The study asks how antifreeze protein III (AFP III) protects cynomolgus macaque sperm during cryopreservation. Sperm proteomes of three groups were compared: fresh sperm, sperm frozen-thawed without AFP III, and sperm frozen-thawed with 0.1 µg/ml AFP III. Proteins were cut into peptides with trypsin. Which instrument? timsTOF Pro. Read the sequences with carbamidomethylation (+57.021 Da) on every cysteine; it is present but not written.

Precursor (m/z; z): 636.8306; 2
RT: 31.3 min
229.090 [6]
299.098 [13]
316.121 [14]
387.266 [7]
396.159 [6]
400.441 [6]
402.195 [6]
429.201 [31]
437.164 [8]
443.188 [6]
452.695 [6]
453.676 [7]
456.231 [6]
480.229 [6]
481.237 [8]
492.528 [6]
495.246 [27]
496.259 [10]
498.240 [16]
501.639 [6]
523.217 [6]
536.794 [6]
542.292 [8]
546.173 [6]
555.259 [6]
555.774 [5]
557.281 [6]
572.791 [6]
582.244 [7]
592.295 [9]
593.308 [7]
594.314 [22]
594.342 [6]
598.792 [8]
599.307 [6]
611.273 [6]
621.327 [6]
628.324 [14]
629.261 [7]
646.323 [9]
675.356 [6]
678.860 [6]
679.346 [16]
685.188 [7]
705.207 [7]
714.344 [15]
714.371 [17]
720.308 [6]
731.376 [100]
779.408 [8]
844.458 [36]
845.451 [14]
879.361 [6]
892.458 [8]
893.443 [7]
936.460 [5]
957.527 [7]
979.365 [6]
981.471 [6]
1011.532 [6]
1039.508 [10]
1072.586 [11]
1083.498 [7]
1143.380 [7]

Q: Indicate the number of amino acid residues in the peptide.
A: Number of residues: 11.

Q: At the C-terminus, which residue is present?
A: Lysine, K.

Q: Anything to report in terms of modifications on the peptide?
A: Modifications to report: none.

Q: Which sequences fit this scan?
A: SNNLIHVNFSK
Est. probability: 99%
Not ruled out: none close

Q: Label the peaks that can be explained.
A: y4 = 495.246, y5 = 594.314, y6 = 731.376, y7 = 844.458, y8 = 957.527, y10++ = 593.308, b3 = 316.121, b4 = 429.201, b5 = 542.292, b6 = 679.346, b8 = 892.458, b9 = 1039.508, y6-NH3 = 714.344, b3-NH3 = 299.098, b10-NH3++ = 555.259, a9 = 1011.532, p-NH3++ = 628.324, NN internal = 229.090, HVNF internal = 498.240

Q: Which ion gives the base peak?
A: Identity of m/z 731.376: y6 - the last 6 residues (HVNFSK), charge 1+.

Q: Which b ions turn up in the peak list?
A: b3, b4, b5, b6, b8 and b9.

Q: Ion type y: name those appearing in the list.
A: y4, y5, y6, y7, y8 and y10.